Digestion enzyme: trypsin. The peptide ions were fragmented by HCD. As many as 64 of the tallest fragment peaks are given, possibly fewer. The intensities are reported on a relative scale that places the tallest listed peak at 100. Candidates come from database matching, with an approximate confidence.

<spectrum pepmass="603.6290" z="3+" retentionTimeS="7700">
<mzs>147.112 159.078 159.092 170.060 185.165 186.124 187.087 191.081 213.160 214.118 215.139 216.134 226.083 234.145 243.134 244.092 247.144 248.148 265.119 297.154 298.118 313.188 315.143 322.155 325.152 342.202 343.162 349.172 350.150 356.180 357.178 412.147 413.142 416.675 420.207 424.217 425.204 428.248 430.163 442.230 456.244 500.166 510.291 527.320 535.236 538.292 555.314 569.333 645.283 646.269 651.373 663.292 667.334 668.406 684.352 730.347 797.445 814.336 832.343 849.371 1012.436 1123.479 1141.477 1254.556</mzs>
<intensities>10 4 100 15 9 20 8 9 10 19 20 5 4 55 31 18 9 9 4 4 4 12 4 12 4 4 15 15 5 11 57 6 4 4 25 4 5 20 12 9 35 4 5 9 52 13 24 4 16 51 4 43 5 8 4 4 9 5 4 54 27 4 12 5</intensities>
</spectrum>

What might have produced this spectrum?
1. IENVVLEYWQDADSK (prob. 99%)

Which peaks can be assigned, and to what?
* 147.112 = y1 +K
* 234.145 = y2 +S
* 349.172 = y3 +D
* 420.207 = y4 +A
* 535.236 = y5 +D
* 663.292 = y6 +Q
* 849.371 = y7 +W
* 1012.436 = y8 +Y
* 1141.477 = y9 +E
* 1254.556 = y10 +L
* 243.134 = b2 +IE
* 357.178 = b3 +N
* 456.244 = b4 +V
* 555.314 = b5 +V
* 668.406 = b6 +L
* 797.445 = b7 +E
* 216.134 = y2-H2O
* 645.283 = y6-H2O
* 646.269 = y6-NH3
* 832.343 = y7-NH3
* 416.675 = y7-NH3++
* 1123.479 = y9-H2O
* 538.292 = b5-NH3
* 651.373 = b6-NH3
* 215.139 = a2
* 428.248 = a4
* 527.320 = a5
* 185.165 = int VL-CO
* 186.124 = int NV-CO
* 213.160 = int VL
* 214.118 = int NV
* 226.083 = int EN-H2O
* 244.092 = int EN
* 313.188 = int NVV
* 315.143 = int WQ
* 322.155 = int YW-CO
* 325.152 = int ENV-H2O
* 342.202 = int VLE
* 343.162 = int ENV
* 350.150 = int YW
* 442.230 = int ENVV
* 159.092 = imm. W

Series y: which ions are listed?
y1, y2, y3, y4, y5, y6, y7, y8, y9 and y10.

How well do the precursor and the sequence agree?
The deviation from the calculated m/z of 603.6282 is +1.3 ppm.